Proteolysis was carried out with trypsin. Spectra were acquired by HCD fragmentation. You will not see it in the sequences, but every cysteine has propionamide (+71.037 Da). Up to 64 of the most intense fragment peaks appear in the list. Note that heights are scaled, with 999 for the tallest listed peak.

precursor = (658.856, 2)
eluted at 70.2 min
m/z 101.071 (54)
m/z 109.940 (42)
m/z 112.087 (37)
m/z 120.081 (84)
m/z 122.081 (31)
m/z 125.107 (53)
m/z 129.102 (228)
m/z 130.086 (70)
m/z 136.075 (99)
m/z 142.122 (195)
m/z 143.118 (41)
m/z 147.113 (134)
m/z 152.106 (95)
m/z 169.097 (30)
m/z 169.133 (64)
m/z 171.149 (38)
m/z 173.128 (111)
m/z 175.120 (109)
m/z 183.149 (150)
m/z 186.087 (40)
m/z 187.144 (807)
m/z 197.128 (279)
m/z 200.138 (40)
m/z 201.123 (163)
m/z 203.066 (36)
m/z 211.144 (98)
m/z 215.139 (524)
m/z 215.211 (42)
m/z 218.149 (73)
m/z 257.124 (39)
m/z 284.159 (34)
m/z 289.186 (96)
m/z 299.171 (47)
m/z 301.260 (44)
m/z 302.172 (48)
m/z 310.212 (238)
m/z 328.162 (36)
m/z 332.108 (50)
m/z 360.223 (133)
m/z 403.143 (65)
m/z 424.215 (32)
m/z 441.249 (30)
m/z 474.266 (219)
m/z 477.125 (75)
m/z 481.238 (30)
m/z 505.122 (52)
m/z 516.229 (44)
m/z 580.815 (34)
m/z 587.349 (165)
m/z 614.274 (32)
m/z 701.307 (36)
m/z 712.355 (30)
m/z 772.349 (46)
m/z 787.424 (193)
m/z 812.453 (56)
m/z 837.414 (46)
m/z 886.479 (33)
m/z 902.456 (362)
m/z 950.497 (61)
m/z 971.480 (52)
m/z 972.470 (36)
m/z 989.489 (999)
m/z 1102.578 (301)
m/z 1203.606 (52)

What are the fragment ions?
989.489: y10; 187.144: a2; 215.139: b2; 902.456: y9; 1102.578: y11; 197.128: b2-H2O; 310.212: b3-H2O; 129.102: y1-H2O; 474.266: y5; 787.424: y8; 587.349: y6; 201.123: y2-NH3; 147.113: y1; 360.223: y4; 289.186: y3; 218.149: y2; 130.086: y1-NH3; 403.143: internal-SDEA; 971.480: y10-H2O; 332.108: internal-SDE; 302.172: internal-TIS; 299.171: internal-ALN; 200.138: y2-H2O; 186.087: internal-NA; 257.124: internal-NAA; 203.066: internal-SD; 328.162: internal-NAAA; 284.159: internal-TIS-H2O; 712.355: b7-H2O

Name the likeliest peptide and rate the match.
LTISDEALNAAAK
Assignment confidence: high, 99%
Alternative assignments: none found